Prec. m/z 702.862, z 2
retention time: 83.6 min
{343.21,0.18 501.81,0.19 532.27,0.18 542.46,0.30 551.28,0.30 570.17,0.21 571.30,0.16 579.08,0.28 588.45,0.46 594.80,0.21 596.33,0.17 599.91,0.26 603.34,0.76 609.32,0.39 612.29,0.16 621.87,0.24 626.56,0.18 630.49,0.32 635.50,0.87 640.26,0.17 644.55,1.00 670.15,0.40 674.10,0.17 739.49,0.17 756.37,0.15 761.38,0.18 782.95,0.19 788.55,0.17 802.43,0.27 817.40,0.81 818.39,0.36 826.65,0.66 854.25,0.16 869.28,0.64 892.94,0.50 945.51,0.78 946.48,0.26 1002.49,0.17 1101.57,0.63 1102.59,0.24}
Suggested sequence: DRM[+15.9949]LATLQGVDAV
Confidence: 0.99
Formula: C58H101N17O21S | Cleavages seen: 7 of 12 | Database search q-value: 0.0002 | Species: Schizosaccharomyces pombe | Measured neutral mass: 1403.709 Da | Stretches of unproven order: D1-L4, T6-L7, D11-A12
Labelled peaks: {"b9^2+": 501.81, "b4": 532.27, "b10^2+": 551.28, "y6": 588.45, "b5": 603.34, "b12^2+": 644.55, "y8": 802.43, "b7": 817.40, "b7 iso1": 818.39, "b8": 945.51, "b8 iso1": 946.48, "b9": 1002.49, "b10": 1101.57, "b10 iso1": 1102.59}

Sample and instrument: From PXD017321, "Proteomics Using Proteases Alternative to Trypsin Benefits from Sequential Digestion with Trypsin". The biological source of the sample is Schizosaccharomyces pombe OY26. Sample details: strain: oy26; material: whole cell lysate; extract: in-gel digest with AspN. Protein cleavage by Asp-N. The spectra come from LTQ Orbitrap Elite, and fragmentation was by CID. The fragment scans are low resolution (about ±0.5 m/z).